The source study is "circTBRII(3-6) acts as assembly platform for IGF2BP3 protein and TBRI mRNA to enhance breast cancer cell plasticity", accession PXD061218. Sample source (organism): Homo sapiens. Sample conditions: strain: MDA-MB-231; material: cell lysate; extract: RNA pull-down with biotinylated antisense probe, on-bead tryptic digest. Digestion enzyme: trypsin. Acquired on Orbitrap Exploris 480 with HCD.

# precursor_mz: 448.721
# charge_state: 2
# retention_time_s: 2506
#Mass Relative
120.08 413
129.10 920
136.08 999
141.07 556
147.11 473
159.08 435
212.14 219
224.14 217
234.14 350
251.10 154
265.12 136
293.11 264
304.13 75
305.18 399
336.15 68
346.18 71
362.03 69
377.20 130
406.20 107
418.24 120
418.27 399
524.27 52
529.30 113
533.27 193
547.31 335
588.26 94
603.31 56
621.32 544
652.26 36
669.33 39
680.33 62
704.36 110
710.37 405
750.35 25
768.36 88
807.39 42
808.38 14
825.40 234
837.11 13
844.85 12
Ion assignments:
147.11	y1 +K
234.14	y2 +S
305.18	y3 +A
418.27	y4 +I
547.31	y5 +E
710.37	y6 +Y
825.40	y7 +D
129.10	y1-H2O
529.30	y5-H2O
807.39	y7-H2O
159.08	a2
265.12	int. YE-CO
293.11	int. YE
406.20	int. YEI
136.08	imm. Y
Likeliest peptide: ADYEIASK [near certain]
Calculated mass: 895.4287 Da | Intensity explained: 62% | Bond coverage: 7 of 7 | Measured neutral mass: 895.427 Da